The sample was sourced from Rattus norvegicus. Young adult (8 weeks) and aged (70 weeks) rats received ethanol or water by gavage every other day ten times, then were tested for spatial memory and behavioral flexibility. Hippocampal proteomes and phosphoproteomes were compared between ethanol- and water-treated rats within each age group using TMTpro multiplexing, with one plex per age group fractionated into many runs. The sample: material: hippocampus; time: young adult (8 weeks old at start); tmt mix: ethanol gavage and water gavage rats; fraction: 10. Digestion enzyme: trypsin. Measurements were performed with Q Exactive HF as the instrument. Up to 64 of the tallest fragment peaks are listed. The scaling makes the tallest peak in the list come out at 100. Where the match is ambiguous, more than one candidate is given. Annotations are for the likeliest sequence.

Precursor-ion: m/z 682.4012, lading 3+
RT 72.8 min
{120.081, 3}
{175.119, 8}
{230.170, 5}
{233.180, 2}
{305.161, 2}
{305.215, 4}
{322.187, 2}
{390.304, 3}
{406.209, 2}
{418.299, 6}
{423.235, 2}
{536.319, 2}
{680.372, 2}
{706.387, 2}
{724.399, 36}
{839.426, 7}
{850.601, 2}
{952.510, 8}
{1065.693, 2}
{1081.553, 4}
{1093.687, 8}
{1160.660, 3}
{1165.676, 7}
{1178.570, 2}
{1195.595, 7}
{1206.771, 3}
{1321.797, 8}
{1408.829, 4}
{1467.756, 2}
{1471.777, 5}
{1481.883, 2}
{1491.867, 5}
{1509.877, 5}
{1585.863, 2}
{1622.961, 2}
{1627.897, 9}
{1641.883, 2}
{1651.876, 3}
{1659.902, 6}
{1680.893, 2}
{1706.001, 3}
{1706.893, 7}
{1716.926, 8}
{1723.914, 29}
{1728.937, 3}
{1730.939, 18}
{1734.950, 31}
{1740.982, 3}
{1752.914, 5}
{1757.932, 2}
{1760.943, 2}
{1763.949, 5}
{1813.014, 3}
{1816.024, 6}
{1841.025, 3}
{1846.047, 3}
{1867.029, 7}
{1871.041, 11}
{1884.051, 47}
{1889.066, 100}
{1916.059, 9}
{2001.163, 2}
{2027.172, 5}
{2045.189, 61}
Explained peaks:
| m/z | ion |
|---|---|
| 175.119 | y1 +R |
| 322.187 | y2 +F |
| 423.235 | y3 +T |
| 536.319 | y4 +L |
| 724.399 | y6 +ST |
| 839.426 | y7 +D |
| 952.510 | y8 +I |
| 1081.553 | y9 +E |
| 1195.595 | y10 +N |
| 1627.897 | y11 +K(tmtpro) |
| 418.299 | b1 +(tmtpro)-I |
| 850.601 | b2 +K(tmtpro) |
| 1093.687 | b4 +NE |
| 1206.771 | b5 +I |
| 1321.797 | b6 +D |
| 1408.829 | b7 +S |
| 1509.877 | b8 +T |
| 1622.961 | b9 +L |
| 305.161 | y2-NH3 |
| 406.209 | y3-NH3 |
| 706.387 | y6-H2O |
| 1178.570 | y10-NH3 |
| 1491.867 | b8-H2O |
| 1706.001 | b10-H2O |
| 390.304 | a1 |
| 1065.693 | a4 |
| 1481.883 | a8 |
| 2045.189 | precursor |
| 120.081 | imm F |
| 305.215 | cleaved tag |
Potential peptides:
1) (tmtpro)-IK(tmtpro)NEIDSTLTFR (99%)
Modifications: a TMTpro tag on the N-terminus and a TMTpro tag on K2 | Chemical formula: C79[13C]14H155N19[15N]4O27 | Calculated monoisotopic mass: 2044.1814 Da | Precursor error: +0.2 ppm | Explained intensity: 38% | Cleavages seen: 11 of 11 | Neutral mass: 2044.182 Da